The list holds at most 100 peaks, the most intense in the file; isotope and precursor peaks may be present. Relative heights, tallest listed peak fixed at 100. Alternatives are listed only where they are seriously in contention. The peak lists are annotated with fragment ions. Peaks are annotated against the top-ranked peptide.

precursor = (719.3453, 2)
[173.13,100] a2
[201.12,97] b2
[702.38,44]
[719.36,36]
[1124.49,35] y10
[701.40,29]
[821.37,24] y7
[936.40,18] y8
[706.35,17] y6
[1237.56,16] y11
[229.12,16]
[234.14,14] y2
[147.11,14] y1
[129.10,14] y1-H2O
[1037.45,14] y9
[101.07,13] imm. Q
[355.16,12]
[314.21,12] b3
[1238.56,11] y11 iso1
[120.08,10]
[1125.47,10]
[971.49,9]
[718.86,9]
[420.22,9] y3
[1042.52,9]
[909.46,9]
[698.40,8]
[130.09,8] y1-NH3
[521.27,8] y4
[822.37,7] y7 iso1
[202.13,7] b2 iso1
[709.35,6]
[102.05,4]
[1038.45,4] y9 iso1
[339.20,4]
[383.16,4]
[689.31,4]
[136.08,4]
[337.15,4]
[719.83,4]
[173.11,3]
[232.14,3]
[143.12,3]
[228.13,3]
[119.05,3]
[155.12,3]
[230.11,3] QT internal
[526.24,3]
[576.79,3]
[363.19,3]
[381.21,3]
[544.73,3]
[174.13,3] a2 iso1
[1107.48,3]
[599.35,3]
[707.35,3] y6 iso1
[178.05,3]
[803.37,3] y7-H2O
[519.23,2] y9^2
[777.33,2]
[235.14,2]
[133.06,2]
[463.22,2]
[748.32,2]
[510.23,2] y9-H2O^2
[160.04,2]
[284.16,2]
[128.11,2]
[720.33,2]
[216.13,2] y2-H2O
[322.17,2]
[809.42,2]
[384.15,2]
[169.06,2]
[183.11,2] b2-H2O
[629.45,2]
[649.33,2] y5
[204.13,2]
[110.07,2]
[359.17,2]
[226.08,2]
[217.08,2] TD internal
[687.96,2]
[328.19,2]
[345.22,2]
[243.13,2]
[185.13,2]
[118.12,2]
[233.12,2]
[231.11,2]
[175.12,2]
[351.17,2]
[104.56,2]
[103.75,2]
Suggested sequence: TVLSTDN(deam)GQTWSK
Posterior probability: 99%
Elemental formula: C61H96N16O24; Calculated monoisotopic mass: 1436.6783 Da; Error: -1.6 ppm; Observed mass: 1436.676 Da

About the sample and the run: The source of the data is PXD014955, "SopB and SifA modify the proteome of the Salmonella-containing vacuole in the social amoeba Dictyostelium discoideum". Species listed for the study: Dictyostelium discoideum and Salmonella enterica subsp. enterica serovar Typhimurium str. 14028S. Recorded for this sample: fraction: gel slice 4. Protease for the digest: trypsin. Fragmentation: HCD; instrument: Q Exactive.